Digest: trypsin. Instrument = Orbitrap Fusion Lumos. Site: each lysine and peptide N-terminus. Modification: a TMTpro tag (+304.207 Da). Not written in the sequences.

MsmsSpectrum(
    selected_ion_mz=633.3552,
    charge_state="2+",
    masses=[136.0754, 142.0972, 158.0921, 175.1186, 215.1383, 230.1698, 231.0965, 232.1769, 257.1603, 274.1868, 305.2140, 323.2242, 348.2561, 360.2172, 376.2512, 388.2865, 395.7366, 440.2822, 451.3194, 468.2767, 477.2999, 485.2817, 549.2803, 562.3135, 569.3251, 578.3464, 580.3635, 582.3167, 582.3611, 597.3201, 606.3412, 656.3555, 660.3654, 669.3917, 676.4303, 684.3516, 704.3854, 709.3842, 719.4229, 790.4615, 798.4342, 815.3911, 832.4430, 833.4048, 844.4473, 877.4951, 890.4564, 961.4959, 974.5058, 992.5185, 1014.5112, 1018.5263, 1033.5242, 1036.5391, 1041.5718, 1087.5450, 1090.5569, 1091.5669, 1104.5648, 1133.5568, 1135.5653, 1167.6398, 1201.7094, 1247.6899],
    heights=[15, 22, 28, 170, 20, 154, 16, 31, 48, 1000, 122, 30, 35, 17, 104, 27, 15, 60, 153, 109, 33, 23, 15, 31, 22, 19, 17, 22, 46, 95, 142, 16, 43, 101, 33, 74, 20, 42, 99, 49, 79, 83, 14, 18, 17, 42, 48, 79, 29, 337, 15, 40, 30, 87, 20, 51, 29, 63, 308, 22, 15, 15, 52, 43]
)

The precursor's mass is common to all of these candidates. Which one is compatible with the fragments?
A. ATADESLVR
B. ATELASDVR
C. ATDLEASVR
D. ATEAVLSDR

B fits best.

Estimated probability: 99%
What each peak is: 274.1868 = y2, 992.5185 = b7, 175.1186 = y1, 606.3412 = b3, 305.2140 = tag ion, 376.2512 = b1, 719.4229 = b4, 790.4615 = b5, 257.1603 = y2-NH3, 890.4564 = y8, 660.3654 = y6, 877.4951 = b6, 348.2561 = a1, 477.2999 = b2, 974.5058 = b7-H2O, 158.0921 = y1-NH3, 578.3464 = a3, 231.0965 = int(TE)